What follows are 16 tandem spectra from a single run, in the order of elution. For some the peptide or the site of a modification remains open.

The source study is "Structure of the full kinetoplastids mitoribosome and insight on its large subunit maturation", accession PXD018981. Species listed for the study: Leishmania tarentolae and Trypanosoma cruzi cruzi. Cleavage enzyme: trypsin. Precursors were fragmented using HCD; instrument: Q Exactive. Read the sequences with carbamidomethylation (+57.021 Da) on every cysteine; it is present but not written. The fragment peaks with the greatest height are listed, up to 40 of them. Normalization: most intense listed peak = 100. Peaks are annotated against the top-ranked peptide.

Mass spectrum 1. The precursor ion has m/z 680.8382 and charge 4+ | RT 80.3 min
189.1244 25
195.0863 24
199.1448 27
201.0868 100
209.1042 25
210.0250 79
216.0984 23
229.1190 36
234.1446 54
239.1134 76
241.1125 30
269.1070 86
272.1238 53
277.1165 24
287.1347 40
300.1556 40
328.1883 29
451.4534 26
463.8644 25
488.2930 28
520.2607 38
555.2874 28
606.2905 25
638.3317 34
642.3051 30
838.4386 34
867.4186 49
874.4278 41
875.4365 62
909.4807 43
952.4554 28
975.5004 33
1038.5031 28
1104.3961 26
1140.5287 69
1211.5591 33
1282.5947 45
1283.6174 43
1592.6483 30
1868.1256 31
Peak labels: 488.2930 is y4 | 952.4554 is y8 | 1140.5287 is y10 +ST | 1211.5591 is y11 +A | 606.2905 is y11 2+ | 1282.5947 is y12 +A | 239.1134 is b2 +TH | 638.3317 is b6 | 838.4386 is b8 +TV | 909.4807 is b9 +A | 1038.5031 is b10 +E | 555.2874 is b11 2+ +A | 875.4365 is b18-NH3 2+ | 272.1238 is AEA internal | 300.1556 is VAE internal | 328.1883 is EVV internal
Peptide candidates:
1. THAKAETVAEAEVVAASTSTM(ox)ENAKR picked at isotope +2 | probable, 90%
Backbone bonds with an ion: 11 of 25
Protein: tRNA/rRNA methyltransferase SpoU type domain-containing protein (LtaPh_2418100, A0A640KIY7)

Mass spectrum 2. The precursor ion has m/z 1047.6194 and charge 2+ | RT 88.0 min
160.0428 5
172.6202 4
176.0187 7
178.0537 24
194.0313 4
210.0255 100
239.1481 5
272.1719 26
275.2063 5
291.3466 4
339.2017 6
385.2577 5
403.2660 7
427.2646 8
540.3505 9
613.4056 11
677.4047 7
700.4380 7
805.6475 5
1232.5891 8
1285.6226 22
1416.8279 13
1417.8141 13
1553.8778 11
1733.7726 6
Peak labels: 275.2063 is y2 +KK | 403.2660 is y3 +Q | 613.4056 is y5 +PI | 700.4380 is y6 +S | 1416.8279 is y13 | 1553.8778 is y14 +H | 427.2646 is b4 | 540.3505 is b5 +I | 677.4047 is b6 +H | 385.2577 is y3-H2O | 339.2017 is PIQ internal
Peptide candidates:
1. ALKNIHGAIFTNLSPIQKK picked at isotope +1 | probable, 90%
Backbone bonds with an ion: 7 of 18
Protein: Uncharacterized protein (LtaPh_2005600, A0A640KEI6)

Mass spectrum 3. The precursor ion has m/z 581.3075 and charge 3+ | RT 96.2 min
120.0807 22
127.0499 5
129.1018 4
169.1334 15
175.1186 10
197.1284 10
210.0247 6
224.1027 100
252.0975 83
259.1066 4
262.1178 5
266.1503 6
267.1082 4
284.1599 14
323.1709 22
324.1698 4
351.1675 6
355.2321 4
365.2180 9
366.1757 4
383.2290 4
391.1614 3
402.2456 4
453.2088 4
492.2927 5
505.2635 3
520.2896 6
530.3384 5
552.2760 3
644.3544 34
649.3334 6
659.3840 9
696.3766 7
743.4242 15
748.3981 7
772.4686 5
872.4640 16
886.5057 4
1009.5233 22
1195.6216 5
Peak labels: 175.1186 is y1 +R | 644.3544 is y5 | 743.4242 is y6 +V | 872.4640 is y7 +E | 1009.5233 is y8 +H | 505.2635 is y8 2+ | 696.3766 is y12 2+ | 252.0975 is b3 +N(-nh3)GP | 351.1675 is b4 +V | 127.0499 is a2 | 224.1027 is a3 | 323.1709 is a4 | 169.1334 is PV-CO internal | 197.1284 is PV internal | 266.1503 is PVS-H2O internal | 267.1082 is HE internal | 284.1599 is PVS internal | 366.1757 is VHE internal | 383.2290 is VPVS internal | 453.2088 is SVHE internal | 520.2896 is PVSVH internal | 649.3334 is PVSVHE internal
Peptide candidates:
1. N(-nh3)GPVPVSVHEVPLMQR | favoured, 70%
2. something else | outside chance, 30%

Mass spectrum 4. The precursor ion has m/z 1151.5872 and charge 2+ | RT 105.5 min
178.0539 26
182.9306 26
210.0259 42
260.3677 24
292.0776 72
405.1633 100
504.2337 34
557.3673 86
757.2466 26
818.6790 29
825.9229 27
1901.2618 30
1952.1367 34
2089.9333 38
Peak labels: 557.3673 is y5 | 292.0776 is b2 +CM | 405.1633 is b3 +L | 504.2337 is b4 +V
Peptide candidates:
1. CMLVANDATVKGGTYYPITVK picked at isotope +1 | uncertain, 60%
2. something else | uncertain, 40%

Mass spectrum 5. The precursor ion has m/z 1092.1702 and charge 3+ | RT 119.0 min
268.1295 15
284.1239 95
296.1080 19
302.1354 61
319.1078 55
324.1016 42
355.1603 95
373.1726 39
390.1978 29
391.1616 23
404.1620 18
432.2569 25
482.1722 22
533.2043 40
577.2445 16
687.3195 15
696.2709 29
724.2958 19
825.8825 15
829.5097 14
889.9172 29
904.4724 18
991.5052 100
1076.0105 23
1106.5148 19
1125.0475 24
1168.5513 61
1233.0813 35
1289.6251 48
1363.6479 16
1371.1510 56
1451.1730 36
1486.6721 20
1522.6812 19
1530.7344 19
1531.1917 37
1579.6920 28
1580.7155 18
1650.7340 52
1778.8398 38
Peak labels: 432.2569 is y3 +REK | 904.4724 is y7 | 991.5052 is y8 +S | 1106.5148 is y9 +D | 1522.6812 is y12 +CQQ | 1579.6920 is y13 +G | 1650.7340 is y14 +A | 825.8825 is y14 2+ | 1778.8398 is y15 +K | 889.9172 is y15 2+ | 1125.0475 is y19 2+ | 1168.5513 is y20 2+ +S | 1233.0813 is y21 2+ +E | 1289.6251 is y22 2+ +L | 1371.1510 is y23 2+ +Y | 1451.1730 is y24 2+ +C | 1486.6721 is y25 2+ +A | 302.1354 is b3 +DVS | 373.1726 is b4 +A | 533.2043 is b5 +C | 696.2709 is b6 +Y | 284.1239 is b3-H2O | 355.1603 is b4-H2O | 296.1080 is CY-CO internal | 319.1078 is SAC internal | 324.1016 is CY internal | 482.1722 is SACY internal
Peptide candidates:
1. DVSACYLESVEEIKAGCQQDSTELEREK picked at isotope +1 | secure, 99%
Backbone bonds with an ion: 15 of 27
Protein: G domain-containing protein (LtaPh_3232400, A0A640KQH9)

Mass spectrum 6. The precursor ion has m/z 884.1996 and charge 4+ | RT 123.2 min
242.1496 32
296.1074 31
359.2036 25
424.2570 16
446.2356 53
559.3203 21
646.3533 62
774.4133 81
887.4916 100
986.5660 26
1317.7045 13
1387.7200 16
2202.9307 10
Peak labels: 359.2036 is y3 +PSR | 446.2356 is y4 +S | 559.3203 is y5 +L | 646.3533 is y6 +S | 774.4133 is y7 +Q | 887.4916 is y8 +L | 986.5660 is y9 +V | 1387.7200 is y13 | 242.1496 is b2 +QL | 424.2570 is b4-NH3
Peptide candidates:
1. QLKAYGGTFSQSIGERVDHAASDQVLQSLSPSR picked at isotope +1 | probable, 85%
2. something else | outside chance, 15%
Backbone bonds with an ion: 9 of 32
Protein: Dead/DEAH box helicase-like protein (LtaPh_0908600, A0A640KF27)

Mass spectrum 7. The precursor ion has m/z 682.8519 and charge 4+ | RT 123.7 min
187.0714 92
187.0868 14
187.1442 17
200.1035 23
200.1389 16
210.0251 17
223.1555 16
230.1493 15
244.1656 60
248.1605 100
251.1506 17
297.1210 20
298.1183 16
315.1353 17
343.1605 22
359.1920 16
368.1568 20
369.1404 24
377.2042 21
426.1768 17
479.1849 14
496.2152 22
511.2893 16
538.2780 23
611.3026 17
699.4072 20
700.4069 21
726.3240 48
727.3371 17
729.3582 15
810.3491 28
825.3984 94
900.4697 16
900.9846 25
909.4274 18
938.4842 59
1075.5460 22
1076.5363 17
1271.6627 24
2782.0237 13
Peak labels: 248.1605 is y2 +TK | 377.2042 is y3 +E | 611.3026 is y5 +AY | 726.3240 is y6 +D | 825.3984 is y7 +V | 938.4842 is y8 +I | 1075.5460 is y9 +H | 538.2780 is y9 2+ | 359.1920 is y9 3+ | 1271.6627 is y11 +PV | 729.3582 is y13 2+ +DA | 900.4697 is y16 2+ +TLK | 200.1035 is b2 +QA | 230.1493 is y2-H2O | 368.1568 is b4-H2O | 369.1404 is b4-NH3 | 496.2152 is b5-H2O | 810.3491 is b7-H2O | 909.4274 is b8-H2O | 187.0714 is GE internal | 223.1555 is HI-CO internal | 251.1506 is HI internal
Peptide candidates:
1. QAGEQWQVTLKDAPVHIVDAYETK picked at isotope +2 | probable, 90%
Backbone bonds with an ion: 11 of 23
Protein: Major vault protein (LtaPh_0500700, A0A640KE01)

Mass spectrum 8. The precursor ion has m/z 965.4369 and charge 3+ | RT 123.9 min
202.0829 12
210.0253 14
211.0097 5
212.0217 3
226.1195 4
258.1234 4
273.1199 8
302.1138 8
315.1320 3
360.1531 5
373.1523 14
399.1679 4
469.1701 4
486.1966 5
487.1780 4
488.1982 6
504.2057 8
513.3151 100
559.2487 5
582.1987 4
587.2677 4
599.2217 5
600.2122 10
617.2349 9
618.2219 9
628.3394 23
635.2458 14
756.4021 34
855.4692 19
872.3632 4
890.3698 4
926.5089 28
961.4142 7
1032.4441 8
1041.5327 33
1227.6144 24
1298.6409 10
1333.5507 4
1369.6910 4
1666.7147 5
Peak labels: 513.3151 is y4 | 628.3394 is y5 +D | 756.4021 is y6 +Q | 855.4692 is y7 +V | 926.5089 is y8 +A | 1041.5327 is y9 +D | 1227.6144 is y10 +W | 1298.6409 is y11 +A | 1369.6910 is y12 +A | 202.0829 is b2 +SN | 273.1199 is b3 +A | 360.1531 is b4 +S | 504.2057 is b6 +GS | 635.2458 is b7 +M | 486.1966 is b6-H2O | 487.1780 is b6-NH3 | 617.2349 is b7-H2O | 618.2219 is b7-NH3 | 226.1195 is PQ internal | 258.1234 is AW internal | 302.1138 is WD internal | 373.1523 is AWD internal | 488.1982 is PSTSD internal | 587.2677 is PSTSDV internal
Peptide candidates:
1. SNASGSMPSTSDVSSEAAWDAVQDPQLR picked at isotope +1 | secure, 99%
Backbone bonds with an ion: 14 of 27
Protein: Uncharacterized protein (LtaPh_0304900, A0A640KCT2)

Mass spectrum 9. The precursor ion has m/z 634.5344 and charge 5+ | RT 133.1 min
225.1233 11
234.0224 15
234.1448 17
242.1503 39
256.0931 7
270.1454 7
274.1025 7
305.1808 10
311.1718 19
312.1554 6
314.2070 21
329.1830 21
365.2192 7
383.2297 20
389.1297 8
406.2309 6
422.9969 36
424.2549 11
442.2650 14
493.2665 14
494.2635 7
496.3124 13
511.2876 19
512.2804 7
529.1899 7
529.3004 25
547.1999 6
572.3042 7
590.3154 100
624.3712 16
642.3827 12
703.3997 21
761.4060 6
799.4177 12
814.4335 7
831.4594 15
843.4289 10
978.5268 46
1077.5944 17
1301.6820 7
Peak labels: 234.1448 is y2 +SK | 305.1808 is y3 +A | 406.2309 is y4 +T | 493.2665 is y5 +S | 590.3154 is y6 +P | 703.3997 is y7 +L | 831.4594 is y8 +Q | 978.5268 is y9 +F | 1077.5944 is y10 +V | 1301.6820 is y12 +SH | 799.4177 is y23 3+ | 314.2070 is b3 +SLL | 442.2650 is b4 +Q | 529.3004 is b5 +S | 642.3827 is b6 +L | 572.3042 is y6-H2O | 814.4335 is y8-NH3 | 424.2549 is b4-H2O | 511.2876 is b5-H2O | 624.3712 is b6-H2O | 242.1503 is LQ internal | 256.0931 is N(deam)GT-H2O internal | 274.1025 is N(deam)GT internal | 311.1718 is LQS-H2O internal | 329.1830 is LQS internal | 389.1297 is N(deam)GTD internal
Peptide candidates:
1. SLLQSLMN(deam)GTDSAIKAHVSHVFQLPSTASK | probable, 85%
2. SLLQSLMNGTDSAIKAHVSHVFQLPSTASK picked at isotope +1 | outside chance, 5%
Deamidation and a 13C precursor both add about 1 Da.
Mass error: +2.2 ppm
Backbone bonds with an ion: 15 of 29
Protein: Uncharacterized protein (LtaPh_2706400, A0A640KK59)

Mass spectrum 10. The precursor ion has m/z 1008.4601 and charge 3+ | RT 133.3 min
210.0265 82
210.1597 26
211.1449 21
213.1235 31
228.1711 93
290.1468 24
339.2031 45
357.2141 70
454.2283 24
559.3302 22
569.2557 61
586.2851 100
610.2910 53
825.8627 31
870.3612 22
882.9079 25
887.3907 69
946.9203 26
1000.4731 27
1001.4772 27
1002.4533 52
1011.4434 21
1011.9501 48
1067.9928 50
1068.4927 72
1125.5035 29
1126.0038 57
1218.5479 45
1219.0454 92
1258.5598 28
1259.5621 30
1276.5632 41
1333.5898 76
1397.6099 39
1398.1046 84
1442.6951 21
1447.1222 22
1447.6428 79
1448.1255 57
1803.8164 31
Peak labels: 290.1468 is y2 +DR | 559.3302 is y4 +IR | 610.2910 is y10 2+ | 825.8627 is y15 2+ | 946.9203 is y17 2+ +EL | 1011.4434 is y18 2+ +E | 1067.9928 is y19 2+ +I | 1125.5035 is y20 2+ +D | 1218.5479 is y21 2+ +W | 1397.6099 is y24 2+ +END | 1447.1222 is y25 2+ +V | 228.1711 is b2 +KV | 357.2141 is b3 +E | 586.2851 is b5 +ND | 887.3907 is b7 +WD | 1000.4731 is b8 +I | 1258.5598 is b10 +EE | 1442.6951 is b12 +LA | 1001.4772 is y8-H2O | 210.1597 is b2-H2O | 211.1449 is b2-NH3 | 339.2031 is b3-H2O | 454.2283 is b4-NH3 | 569.2557 is b5-NH3 | 870.3612 is b7-NH3 | 1011.9501 is y18 2+ iso1 | 1068.4927 is y19 2+ iso1 | 1126.0038 is y20 2+ iso1 | 1219.0454 is y21 2+ iso1 | 1259.5621 is b10 iso1 | 1398.1046 is y24 2+ iso1
Peptide candidates:
1. KVENDWDIEELAMGGDEAAMEEIRDR picked at isotope +2 | secure, 99%
Backbone bonds with an ion: 14 of 25
Protein: GTP-binding protein-like protein (LtaPh_2602600, A0A640KJ98)

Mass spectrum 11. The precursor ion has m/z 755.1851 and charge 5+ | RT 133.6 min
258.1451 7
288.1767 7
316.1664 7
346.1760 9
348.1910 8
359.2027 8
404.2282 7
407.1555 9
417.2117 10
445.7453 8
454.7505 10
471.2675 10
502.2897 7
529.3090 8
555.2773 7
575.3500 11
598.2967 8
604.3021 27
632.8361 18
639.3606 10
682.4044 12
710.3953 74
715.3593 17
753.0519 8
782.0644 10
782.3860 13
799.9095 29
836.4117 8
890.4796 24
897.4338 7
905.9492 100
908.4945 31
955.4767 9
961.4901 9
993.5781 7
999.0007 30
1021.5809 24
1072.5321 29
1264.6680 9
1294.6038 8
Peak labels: 575.3500 is y4 | 288.1767 is y4 2+ | 799.9095 is y14 2+ | 905.9492 is y16 2+ +PD | 604.3021 is y16 3+ | 955.4767 is y17 2+ +V | 999.0007 is y18 2+ +S | 1072.5321 is y19 2+ +F | 715.3593 is y19 3+ | 753.0519 is y20 3+ +L | 782.0644 is y21 3+ +S | 836.4117 is y22 3+ +Y | 258.1451 is b3 +TGV | 471.2675 is b5 +GR | 639.3606 is b7 +PA | 710.3953 is b8 +A | 404.2282 is b9 2+ +P | 908.4945 is b10 +T | 454.7505 is b10 2+ | 1021.5809 is b11 +L | 1264.6680 is b13 +NE | 632.8361 is b13 2+ | 897.4338 is y16-NH3 2+ | 890.4796 is b10-H2O | 445.7453 is b10-H2O 2+ | 502.2897 is b11-H2O 2+ | 682.4044 is a8 | 348.1910 is SLF internal | 407.1555 is NEY internal | 555.2773 is PTLNE internal
Peptide candidates:
1. TGVGRPAAPTLNEYSLFSVPDHSSLGQDAIDMLRR picked at isotope +1 | probable, 90%
Backbone bonds with an ion: 16 of 34
Protein: Large ribosomal subunit protein mL43 (LtaPh_3120200, A0A640KQ43)

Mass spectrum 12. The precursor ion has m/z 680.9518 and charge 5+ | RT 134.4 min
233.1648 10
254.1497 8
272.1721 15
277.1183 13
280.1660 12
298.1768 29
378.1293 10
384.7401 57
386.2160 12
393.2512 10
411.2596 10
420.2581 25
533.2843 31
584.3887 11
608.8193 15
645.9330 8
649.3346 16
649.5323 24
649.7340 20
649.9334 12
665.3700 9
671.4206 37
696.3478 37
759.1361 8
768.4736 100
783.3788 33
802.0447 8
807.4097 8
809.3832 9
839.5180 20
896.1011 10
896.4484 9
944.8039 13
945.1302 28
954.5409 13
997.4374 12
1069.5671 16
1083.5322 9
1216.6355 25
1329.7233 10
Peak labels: 584.3887 is y5 | 671.4206 is y6 +S | 768.4736 is y7 +P | 384.7401 is y7 2+ | 839.5180 is y8 +A | 420.2581 is y8 2+ | 954.5409 is y9 +D | 1069.5671 is y10 +D | 1216.6355 is y11 +F | 608.8193 is y11 2+ | 1329.7233 is y12 +I | 665.3700 is y12 2+ | 1083.5322 is y19 2+ | 944.8039 is y24 3+ | 649.3346 is y28 5+ | 254.1497 is b3 +GVP | 411.2596 is y8-H2O 2+ | 277.1183 is FE internal | 280.1660 is PLS-H2O internal | 298.1768 is PLS internal | 378.1293 is FDD internal | 649.5323 is y28 5+ iso1 | 649.7340 is y28 5+ iso2 | 649.9334 is y28 5+ iso3 | 945.1302 is y24 3+ iso1
Peptide candidates:
1. GVPLSLFEYNIHQGVDHYIFDDAPSARPLK picked at isotope +2 | probable, 90%
Backbone bonds with an ion: 12 of 29
Protein: Uncharacterized protein (LtaPh_1503300, A0A640KHI2)

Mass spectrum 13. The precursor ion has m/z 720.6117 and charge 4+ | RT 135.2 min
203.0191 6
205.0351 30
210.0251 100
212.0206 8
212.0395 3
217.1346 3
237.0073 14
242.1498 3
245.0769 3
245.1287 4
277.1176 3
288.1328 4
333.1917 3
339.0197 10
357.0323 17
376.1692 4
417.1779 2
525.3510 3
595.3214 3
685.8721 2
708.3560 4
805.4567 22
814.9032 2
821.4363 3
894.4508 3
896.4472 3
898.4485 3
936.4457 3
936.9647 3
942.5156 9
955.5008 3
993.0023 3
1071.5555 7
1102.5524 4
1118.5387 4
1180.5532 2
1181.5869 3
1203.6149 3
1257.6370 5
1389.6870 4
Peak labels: 525.3510 is y4 | 955.5008 is y7 +DEW | 1203.6149 is y9 +TF | 1389.6870 is y11 +AD | 242.1498 is b3 +AIG | 993.0023 is y16-NH3 2+
Peptide candidates:
1. AIGTFEEQANKIWADTFDEWHLKK picked at isotope +2 | probable, 85%
2. something else | outside chance, 15%
Backbone bonds with an ion: 5 of 23
Protein: Pentacotripeptide-repeat region of PRORP domain-containing protein (LtaPh_2017200, A0A640KET7)

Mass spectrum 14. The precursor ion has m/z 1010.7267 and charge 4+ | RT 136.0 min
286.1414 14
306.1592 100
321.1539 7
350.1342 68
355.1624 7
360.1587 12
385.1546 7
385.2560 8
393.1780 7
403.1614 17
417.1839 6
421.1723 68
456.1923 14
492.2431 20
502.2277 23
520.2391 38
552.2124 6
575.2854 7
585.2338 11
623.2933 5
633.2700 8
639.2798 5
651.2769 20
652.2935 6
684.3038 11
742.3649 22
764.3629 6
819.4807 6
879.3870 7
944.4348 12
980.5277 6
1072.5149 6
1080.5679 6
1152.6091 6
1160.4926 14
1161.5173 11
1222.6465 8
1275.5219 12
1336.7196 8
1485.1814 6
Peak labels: 306.1592 is y2 +MR | 742.3649 is y6 | 944.4348 is y8 +SD | 1160.4926 is y10 +SE | 1275.5219 is y11 +D | 350.1342 is b3 +SFD | 421.1723 is b4 +A | 520.2391 is b5 +V | 651.2769 is b6 +M | 764.3629 is b7 +I | 879.3870 is b8 +D | 403.1614 is b4-H2O | 502.2277 is b5-H2O | 633.2700 is b6-H2O | 393.1780 is a4 | 492.2431 is a5 | 286.1414 is DAV internal | 360.1587 is MID internal
Peptide candidates:
1. SFDAVMIDPGPSFTQLENPERGFLLDSESDHALDMR picked at isotope +3 | probable, 90%
Backbone bonds with an ion: 11 of 35
Protein: S-adenosyl-methyltransferase mraW-like protein (LtaPh_2314700, A0A640KHI7)

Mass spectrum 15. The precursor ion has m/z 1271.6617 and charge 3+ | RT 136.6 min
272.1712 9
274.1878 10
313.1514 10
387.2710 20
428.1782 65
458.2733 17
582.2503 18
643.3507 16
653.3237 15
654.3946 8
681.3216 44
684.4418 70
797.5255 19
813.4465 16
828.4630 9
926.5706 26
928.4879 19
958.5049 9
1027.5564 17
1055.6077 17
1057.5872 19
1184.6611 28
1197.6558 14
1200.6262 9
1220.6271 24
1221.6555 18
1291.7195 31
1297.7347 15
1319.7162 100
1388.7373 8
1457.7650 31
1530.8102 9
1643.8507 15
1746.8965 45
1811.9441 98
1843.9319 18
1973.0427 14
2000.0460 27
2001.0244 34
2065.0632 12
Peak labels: 274.1878 is y2 +VR | 387.2710 is y3 +I | 684.4418 is y6 +PTV | 797.5255 is y7 +L | 926.5706 is y8 +E | 1055.6077 is y9 +E | 1184.6611 is y10 +E | 1297.7347 is y11 +L | 1457.7650 is y12 +C | 1643.8507 is y13 +W | 1811.9441 is y15 +PA | 2065.0632 is y18 +PGV | 958.5049 is b8 | 1057.5872 is b9 +V | 1220.6271 is b10 +Y | 1319.7162 is b11 +V | 1530.8102 is b13 +PN | 1746.8965 is b15 +TD | 1843.9319 is b16 +P | 2000.0460 is b18 +GV | 1291.7195 is a11 | 313.1514 is PNT internal | 428.1782 is PNTD internal | 582.2503 is PNTDPG internal
Peptide candidates:
1. TYNIRPNVVYVPNTDPGVPAWCLEEELPTVIVR picked at isotope +2 | secure, 99%
Backbone bonds with an ion: 18 of 32
Protein: tRNA/rRNA methyltransferase SpoU type domain-containing protein (LtaPh_2418100, A0A640KIY7)

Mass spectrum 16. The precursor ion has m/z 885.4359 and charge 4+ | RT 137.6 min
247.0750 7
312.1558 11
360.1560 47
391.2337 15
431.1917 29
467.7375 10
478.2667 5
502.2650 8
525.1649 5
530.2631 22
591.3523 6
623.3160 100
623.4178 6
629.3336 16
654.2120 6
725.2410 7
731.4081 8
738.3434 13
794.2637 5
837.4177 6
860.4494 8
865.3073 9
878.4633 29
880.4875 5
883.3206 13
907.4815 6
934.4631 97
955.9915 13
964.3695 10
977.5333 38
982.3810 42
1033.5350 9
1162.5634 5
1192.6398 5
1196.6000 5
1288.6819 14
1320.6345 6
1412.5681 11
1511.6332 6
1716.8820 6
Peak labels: 623.3160 is y5 | 312.1558 is y5 2+ | 738.3434 is y6 +D | 837.4177 is y7 +V | 934.4631 is y8 +P | 467.7375 is y8 2+ | 1033.5350 is y9 +V | 1162.5634 is y10 +E | 1320.6345 is y12 +GT | 1716.8820 is y16 | 907.4815 is y17 2+ +P | 247.0750 is b2 +MD | 525.1649 is b4 +YD | 654.2120 is b5 +E | 725.2410 is b6 +A | 883.3206 is b8 +SA | 982.3810 is b9 +V | 1412.5681 is b13 | 1511.6332 is b14 +V | 794.2637 is b7-H2O | 865.3073 is b8-H2O | 964.3695 is b9-H2O | 360.1560 is PFD internal | 431.1917 is PFDA internal | 530.2631 is PFDAV internal | 629.3336 is PFDAVV internal
Peptide candidates:
1. MDYDEASAVPFDAVVP(ox)PPVSIGTEVPVDPSTYR picked at isotope +2 | uncertain, 50%
2. MDYDEASAVP(ox)FDAVVPPPVSIGTEVPVDPSTYR picked at isotope +2 | outside chance, 20%
3. MDYDEASAVPFDAVVPP(ox)PVSIGTEVPVDPSTYR picked at isotope +2 | outside chance, 15%
4. something else | outside chance, 15%
The peaks do not settle the modification site.
Protein: Uncharacterized protein (LtaPh_2624200, A0A640KK23)